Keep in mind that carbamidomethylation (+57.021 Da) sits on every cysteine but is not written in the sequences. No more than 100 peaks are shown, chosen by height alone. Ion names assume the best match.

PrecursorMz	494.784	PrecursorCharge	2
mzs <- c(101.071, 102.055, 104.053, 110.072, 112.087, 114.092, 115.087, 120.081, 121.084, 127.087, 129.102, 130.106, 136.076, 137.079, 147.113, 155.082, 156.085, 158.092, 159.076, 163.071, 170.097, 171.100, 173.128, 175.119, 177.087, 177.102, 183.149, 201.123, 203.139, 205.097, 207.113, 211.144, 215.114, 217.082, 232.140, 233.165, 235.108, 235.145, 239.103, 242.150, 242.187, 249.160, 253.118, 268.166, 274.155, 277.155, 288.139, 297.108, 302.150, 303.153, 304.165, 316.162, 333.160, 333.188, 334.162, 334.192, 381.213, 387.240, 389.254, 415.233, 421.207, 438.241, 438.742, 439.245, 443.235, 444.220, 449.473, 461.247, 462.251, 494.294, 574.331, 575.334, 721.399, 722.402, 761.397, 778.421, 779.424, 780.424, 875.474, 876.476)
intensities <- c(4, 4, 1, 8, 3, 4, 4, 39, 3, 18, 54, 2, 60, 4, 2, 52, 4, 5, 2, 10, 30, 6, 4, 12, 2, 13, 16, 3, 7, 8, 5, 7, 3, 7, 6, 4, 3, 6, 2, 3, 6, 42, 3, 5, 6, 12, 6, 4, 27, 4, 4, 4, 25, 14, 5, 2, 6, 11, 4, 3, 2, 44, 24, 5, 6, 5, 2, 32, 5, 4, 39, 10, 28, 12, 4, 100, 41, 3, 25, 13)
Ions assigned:
* 175.119 = y1 +R
* 232.140 = y2 +G
* 333.188 = y3 +T
* 461.247 = y4 +Q
* 574.331 = y5 +L
* 721.399 = y6 +F
* 778.421 = y7 +G
* 875.474 = y8 +P
* 438.241 = y8(2+)
* 211.144 = b2 +LP
* 268.166 = b3 +G
* 415.233 = b4 +F
* 158.092 = y1-NH3
* 215.114 = y2-NH3
* 316.162 = y3-NH3
* 443.235 = y4-H2O
* 444.220 = y4-NH3
* 761.397 = y7-NH3
* 183.149 = a2
* 387.240 = a4
* 127.087 = internal PG-CO
* 155.082 = internal PG
* 159.076 = internal TG
* 177.102 = internal GF-CO
* 205.097 = internal GF
* 242.150 = internal LQ
* 302.150 = internal PGF
* 101.071 = Imm-Q
* 112.087 = Imm-R-NH3
* 120.081 = Imm-F
* 121.084 = Imm-F+i
* 156.085 = internal PG+i
* 303.153 = internal PGF+i
* 334.192 = y3+i
* 438.742 = y8(2+)+i
* 439.245 = y8(2+)+2i
* 462.251 = y4+i
* 575.334 = y5+i
* 722.402 = y6+i
* 779.424 = y7+i
* 780.424 = y7+2i
* 876.476 = y8+i
Shortlist:
1. LPGFLQTGR (0.99)
Mods: none
Formula: C45H73N13O12
Calculated mass: 987.5502 Da
Cleavages seen: 8 of 8
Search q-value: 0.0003
From protein: S100 calcium binding protein P (S100P, F6Z563)
Species: Equus caballus
Cleavage: one end was not made by the enzyme

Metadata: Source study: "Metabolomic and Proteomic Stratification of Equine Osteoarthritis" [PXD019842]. Sample species: Equus caballus. Digestion protease: trypsin. Data were collected on Q Exactive.